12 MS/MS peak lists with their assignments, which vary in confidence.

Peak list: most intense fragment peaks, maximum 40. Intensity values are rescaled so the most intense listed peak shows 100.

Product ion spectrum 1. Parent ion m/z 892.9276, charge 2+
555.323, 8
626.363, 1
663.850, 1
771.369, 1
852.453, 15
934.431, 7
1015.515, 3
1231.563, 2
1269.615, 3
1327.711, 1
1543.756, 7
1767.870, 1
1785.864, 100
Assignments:
- 1269.615: y_9+
Best match: DTIADPHNLK[Lactyl]IC[Carbamidomethyl]C[Carbamidomethyl]R
Match confidence: doubtful, 35%
Other contenders: nothing close

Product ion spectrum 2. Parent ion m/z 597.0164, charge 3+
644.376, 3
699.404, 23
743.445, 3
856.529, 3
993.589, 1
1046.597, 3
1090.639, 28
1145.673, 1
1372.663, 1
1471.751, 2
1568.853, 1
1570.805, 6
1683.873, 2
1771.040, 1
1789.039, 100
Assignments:
- 644.376: y_5+
- 743.445: y_6+ +V
- 856.529: y_7+ +L
- 993.589: y_8+ +H
- 1090.639: y_9+ +P
- 699.404: b_6+
- 1046.597: b_9+ +PHL
- 1145.673: b_10+ +V
- 1789.039: parent+
Best match: K[hydroxyisobutyryl]AGKLDPHLVLDQLR
Match confidence: doubtful, 20%
Other contenders: KAGK[hydroxyisobutyryl]LDPHLVLDQLR (doubtful, 15%)

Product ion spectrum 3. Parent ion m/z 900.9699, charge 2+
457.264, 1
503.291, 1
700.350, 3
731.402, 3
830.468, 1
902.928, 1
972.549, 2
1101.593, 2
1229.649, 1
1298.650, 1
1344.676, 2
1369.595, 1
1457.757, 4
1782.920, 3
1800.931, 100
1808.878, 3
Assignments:
- 503.291: y_4+
- 731.402: y_6+ +EV
- 830.468: y_7+ +V
- 972.549: y_9+ +AA
- 1101.593: y_10+ +E
- 1229.649: y_11+ +Q
- 1344.676: y_12+ +D
- 1457.757: y_13+ +I
- 457.264: b_3+ +K[hydroxyisobutyryl]EI
- 700.350: b_5+ +DQ
- 1298.650: b_11+
- 1800.931: parent+
Best match: K[hydroxyisobutyryl]EIDQEAAVEVSQLR
Match confidence: fairly confident, 90%
Other contenders: nothing close

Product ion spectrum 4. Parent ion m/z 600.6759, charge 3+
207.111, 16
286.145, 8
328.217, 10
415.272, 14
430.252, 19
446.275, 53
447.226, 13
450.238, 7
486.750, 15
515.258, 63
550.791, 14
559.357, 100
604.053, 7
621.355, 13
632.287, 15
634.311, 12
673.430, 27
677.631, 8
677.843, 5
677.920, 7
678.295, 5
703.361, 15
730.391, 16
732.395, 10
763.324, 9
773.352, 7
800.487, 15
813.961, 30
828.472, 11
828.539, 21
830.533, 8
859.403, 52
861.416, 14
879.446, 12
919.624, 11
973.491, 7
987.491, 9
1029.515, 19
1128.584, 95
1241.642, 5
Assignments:
- 446.275: y_3+ +GK[hydroxyisobutyryl]R
- 559.357: y_4+ +L
- 828.539: y_7+ +GVL
- 859.403: b_7+
- 486.750: b_8++ +L
- 1029.515: b_9+ +G
- 515.258: b_9++
- 1128.584: b_10+ +V
- 1241.642: b_11+ +L
Best match: NLHHEVELGVLLGK[hydroxyisobutyryl]R
Match confidence: tentative, 40%
Other contenders: nothing close

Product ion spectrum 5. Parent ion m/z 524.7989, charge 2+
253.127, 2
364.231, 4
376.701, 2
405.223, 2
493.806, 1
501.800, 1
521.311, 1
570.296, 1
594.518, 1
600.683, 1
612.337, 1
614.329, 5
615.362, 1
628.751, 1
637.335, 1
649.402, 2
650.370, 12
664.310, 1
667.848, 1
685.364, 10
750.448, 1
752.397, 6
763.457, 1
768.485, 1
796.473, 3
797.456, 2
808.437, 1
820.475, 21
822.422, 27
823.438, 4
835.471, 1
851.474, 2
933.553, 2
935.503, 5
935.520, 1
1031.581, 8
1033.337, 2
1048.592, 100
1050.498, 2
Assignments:
- 650.370: y_5+
- 763.457: y_6+ +I
- 820.475: y_7+ +G
- 933.553: y_8+ +L
- 797.456: b_7-H2O+
- 1048.592: parent+
Best match: DLGITK[hydroxyisobutyryl]TSK
Match confidence: tentative, 45%
Other contenders: DLGITKTSK[hydroxyisobutyryl] (tentative, 40%)

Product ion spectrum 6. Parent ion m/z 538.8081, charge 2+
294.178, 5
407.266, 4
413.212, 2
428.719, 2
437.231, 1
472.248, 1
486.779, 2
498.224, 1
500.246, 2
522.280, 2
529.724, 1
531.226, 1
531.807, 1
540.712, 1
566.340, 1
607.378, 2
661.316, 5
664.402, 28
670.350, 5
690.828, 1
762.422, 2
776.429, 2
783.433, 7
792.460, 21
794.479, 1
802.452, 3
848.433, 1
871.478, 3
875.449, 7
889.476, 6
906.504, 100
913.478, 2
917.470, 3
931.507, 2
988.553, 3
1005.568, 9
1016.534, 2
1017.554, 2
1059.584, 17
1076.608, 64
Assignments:
- 294.178: y_2+ +FK
- 407.266: y_3+ +I
- 607.378: y_4+ +K[Lactyl]
- 664.402: y_5+ +G
- 792.460: y_6+ +Q
- 906.504: y_7+ +N
- 1005.568: y_8+ +V
- 413.212: b_4+
- 670.350: b_6+ +GK[Lactyl]
- 783.433: b_7+ +I
- 889.476: y_7-NH3+
- 988.553: y_8-NH3+
- 913.478: b_8-NH3+
- 1076.608: parent+
- 500.246: internal NQGK[Lactyl]
Best match: AVNQGK[Lactyl]IFK
Match confidence: fairly confident, 90%
Other contenders: nothing close

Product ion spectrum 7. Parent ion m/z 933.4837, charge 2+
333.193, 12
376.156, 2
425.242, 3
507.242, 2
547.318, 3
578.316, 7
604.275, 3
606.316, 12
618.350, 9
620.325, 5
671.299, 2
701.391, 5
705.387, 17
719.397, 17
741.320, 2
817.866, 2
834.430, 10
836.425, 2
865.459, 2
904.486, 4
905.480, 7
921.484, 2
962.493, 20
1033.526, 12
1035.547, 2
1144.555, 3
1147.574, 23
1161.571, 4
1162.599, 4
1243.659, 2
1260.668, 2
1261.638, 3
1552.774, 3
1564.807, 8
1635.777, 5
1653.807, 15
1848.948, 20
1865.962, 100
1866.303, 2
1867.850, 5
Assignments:
- 333.193: y_3+ +SAR
- 547.318: y_4+ +K[hydroxyisobutyryl]
- 618.350: y_5+ +A
- 705.387: y_6+ +S
- 834.430: y_7+ +E
- 962.493: y_8+ +Q
- 1033.526: y_9+ +A
- 1147.574: y_10+ +N
- 1260.668: y_11+ +L
- 1552.774: y_13+ +EY
- 1653.807: y_14+ +T
- 606.316: b_5+
- 719.397: b_6+ +L
- 904.486: b_8+ +NA
- 1161.571: b_10+ +QE
- 1635.777: y_14-H2O+
- 425.242: b_4-H2O+
- 701.391: b_6-H2O+
- 1144.555: b_10-NH3+
- 578.316: a_5+
- 1865.962: parent+
- 507.242: internal ITEY
Best match: VITEYLNAQESAK[hydroxyisobutyryl]SAR
Match confidence: fairly confident, 90%
Other contenders: nothing close

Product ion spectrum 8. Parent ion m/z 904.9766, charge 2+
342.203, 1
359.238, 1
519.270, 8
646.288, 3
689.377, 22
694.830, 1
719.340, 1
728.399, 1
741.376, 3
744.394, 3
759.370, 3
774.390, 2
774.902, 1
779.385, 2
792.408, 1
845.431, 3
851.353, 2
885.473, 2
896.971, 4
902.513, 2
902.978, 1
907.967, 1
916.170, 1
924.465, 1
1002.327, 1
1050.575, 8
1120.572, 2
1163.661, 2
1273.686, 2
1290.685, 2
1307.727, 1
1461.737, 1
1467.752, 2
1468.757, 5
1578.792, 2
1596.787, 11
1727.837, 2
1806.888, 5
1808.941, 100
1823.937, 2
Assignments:
- 359.238: y_3+ +ALR
- 519.270: y_4+ +C[Carbamidomethyl]
- 689.377: y_6+ +GI
- 1050.575: y_8+ +FK[hydroxyisobutyryl]
- 1163.661: y_9+ +L
- 1307.727: y_11+ +GS
- 1467.752: y_12+ +C[Carbamidomethyl]
- 1596.787: y_13+ +E
- 342.203: b_3+ +LVE
- 646.288: b_6+ +C[Carbamidomethyl]GS
- 759.370: b_7+ +L
- 1120.572: b_9+ +FK[hydroxyisobutyryl]
- 1290.685: b_11+ +GI
- 1578.792: y_13-H2O+
- 1808.941: parent+
Best match: LVEC[Carbamidomethyl]GSLFK[hydroxyisobutyryl]GIC[Carbamidomethyl]ALR
Match confidence: fairly confident, 90%
Other contenders: nothing close

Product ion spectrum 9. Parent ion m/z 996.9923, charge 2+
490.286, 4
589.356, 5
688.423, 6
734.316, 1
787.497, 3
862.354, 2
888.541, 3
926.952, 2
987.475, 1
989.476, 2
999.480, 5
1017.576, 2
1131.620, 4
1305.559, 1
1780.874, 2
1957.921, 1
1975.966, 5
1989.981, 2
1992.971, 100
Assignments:
- 490.286: y_3+ +K[hydroxyisobutyryl]EK
- 589.356: y_4+ +V
- 688.423: y_5+ +V
- 787.497: y_6+ +V
- 888.541: y_7+ +T
- 1017.576: y_8+ +E
- 1131.620: y_9+ +N
- 862.354: b_8+
- 1305.559: b_12+
- 1992.971: parent+
Best match: AAAFEDQENETVVVK[hydroxyisobutyryl]EK
Match confidence: tentative, 40%
Other contenders: nothing close

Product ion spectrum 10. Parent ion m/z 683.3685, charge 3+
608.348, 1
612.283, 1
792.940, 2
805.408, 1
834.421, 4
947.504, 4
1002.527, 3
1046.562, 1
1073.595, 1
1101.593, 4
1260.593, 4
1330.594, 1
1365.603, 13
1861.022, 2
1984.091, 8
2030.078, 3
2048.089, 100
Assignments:
- 834.421: y_7+
- 947.504: y_8+ +L
- 1046.562: y_9+ +V
- 792.940: y_13++
- 1002.527: b_8+
- 1101.593: b_9+ +V
- 1073.595: a_9+
- 2048.089: parent+
Best match: STM[Oxidation]KPVQK[hydroxyisobutyryl]VLEDSDLKK
Match confidence: doubtful, 35%
Other contenders: nothing close

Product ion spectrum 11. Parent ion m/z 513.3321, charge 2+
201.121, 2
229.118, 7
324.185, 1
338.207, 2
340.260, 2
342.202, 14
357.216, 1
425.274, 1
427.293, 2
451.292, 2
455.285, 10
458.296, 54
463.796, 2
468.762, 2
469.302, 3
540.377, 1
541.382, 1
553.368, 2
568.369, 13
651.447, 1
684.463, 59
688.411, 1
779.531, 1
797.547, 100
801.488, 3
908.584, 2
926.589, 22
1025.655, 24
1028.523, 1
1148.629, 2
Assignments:
- 458.296: y_3+ +PK[hydroxyisobutyryl]K
- 684.463: y_5+ +LL
- 797.547: y_6+ +L
- 926.589: y_7+ +E
- 463.796: y_7++
- 229.118: b_2+ +VE
- 342.202: b_3+ +L
- 455.285: b_4+ +L
- 568.369: b_5+ +L
- 553.368: y_4-H2O+
- 908.584: y_7-H2O+
- 201.121: a_2+
- 427.293: a_4+
- 540.377: a_5+
- 1025.655: parent+
- 340.260: internal LLL
- 425.274: internal LPK[hydroxyisobutyryl]
- 469.302: internal ELLL
Best match: VELLLPK[hydroxyisobutyryl]K
Match confidence: fairly confident, 90%
Other contenders: nothing close

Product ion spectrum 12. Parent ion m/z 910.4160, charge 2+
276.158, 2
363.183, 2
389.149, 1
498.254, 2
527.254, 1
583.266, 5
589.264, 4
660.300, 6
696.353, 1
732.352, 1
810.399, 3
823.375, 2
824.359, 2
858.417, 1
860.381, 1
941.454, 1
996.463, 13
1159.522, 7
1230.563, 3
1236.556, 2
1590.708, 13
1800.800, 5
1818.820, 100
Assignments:
- 276.158: y_2+ +EK
- 363.183: y_3+ +S
- 583.266: y_5+ +GY
- 696.353: y_6+ +I
- 810.399: y_7+ +N
- 996.463: y_9+ +GE
- 1159.522: y_10+ +Y
- 1230.563: y_11+ +A
- 1590.708: y_13+ +C[Carbamidomethyl]K[Lactyl]
- 860.381: y_14++ +E
- 389.149: b_3+ +VEC[Carbamidomethyl]
- 589.264: b_4+ +K[Lactyl]
- 660.300: b_5+ +A
- 1236.556: b_10+
- 1818.820: parent+
Best match: VEC[Carbamidomethyl]K[Lactyl]AYGENIGYSEK at M+1
Match confidence: fairly confident, 90%
Other contenders: nothing close

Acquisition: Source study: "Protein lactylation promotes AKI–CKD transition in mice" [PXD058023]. Derived from Mus musculus. Protease: trypsin. MS/MS acquired on timsTOF Pro. Note that fragments of known charge are reported as if singly charged.